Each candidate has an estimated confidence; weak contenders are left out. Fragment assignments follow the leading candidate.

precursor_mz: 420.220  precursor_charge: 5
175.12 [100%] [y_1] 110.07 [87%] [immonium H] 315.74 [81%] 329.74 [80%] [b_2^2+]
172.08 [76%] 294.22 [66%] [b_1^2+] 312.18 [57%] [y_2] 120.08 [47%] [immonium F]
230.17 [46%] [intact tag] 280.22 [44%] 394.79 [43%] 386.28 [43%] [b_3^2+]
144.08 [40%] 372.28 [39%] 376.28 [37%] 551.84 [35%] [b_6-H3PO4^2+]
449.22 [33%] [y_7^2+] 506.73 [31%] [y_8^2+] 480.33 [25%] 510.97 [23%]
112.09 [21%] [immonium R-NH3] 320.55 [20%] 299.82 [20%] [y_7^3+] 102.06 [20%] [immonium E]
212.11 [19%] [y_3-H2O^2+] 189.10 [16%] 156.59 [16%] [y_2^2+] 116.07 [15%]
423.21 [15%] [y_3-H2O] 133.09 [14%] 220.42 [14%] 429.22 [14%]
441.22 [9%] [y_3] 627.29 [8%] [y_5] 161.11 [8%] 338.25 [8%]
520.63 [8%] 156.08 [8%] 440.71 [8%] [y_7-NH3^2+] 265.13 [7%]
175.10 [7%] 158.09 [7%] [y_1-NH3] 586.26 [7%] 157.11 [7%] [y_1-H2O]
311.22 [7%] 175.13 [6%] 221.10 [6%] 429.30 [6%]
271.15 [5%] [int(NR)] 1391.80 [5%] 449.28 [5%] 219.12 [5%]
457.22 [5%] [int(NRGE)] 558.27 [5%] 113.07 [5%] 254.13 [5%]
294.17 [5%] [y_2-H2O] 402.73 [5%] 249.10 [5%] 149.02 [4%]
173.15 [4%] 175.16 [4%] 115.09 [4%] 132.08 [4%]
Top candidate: [TMT6plex]-K[TMT6plex]ALS[Phospho]FDNRGEEHR [99%]
Modified residues: a TMT 6/10/11-plex tag on the N-terminus, a TMT 6/10/11-plex tag on K1 and phosphorylation on S4
Calculated monoisotopic mass: 2096.0570 Da
Matched intensity: 55%
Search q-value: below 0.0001
Protein: Protein kinase C epsilon type (Prkce, P16054)
Protein positions: 365-377
Protein's organism: Mus musculus
Precursor neutral mass: 2096.064 Da
Residues the ladder does not order: S4-F5, N7-R8, G9-E10

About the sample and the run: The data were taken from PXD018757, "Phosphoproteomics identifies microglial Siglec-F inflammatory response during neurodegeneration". The sample was sourced from Mus musculus. Sample conditions: method: TMT labelled, phosphopeptide enrichment, LC-MS/MS. Protease for the digest: trypsin. Acquired with HCD fragmentation.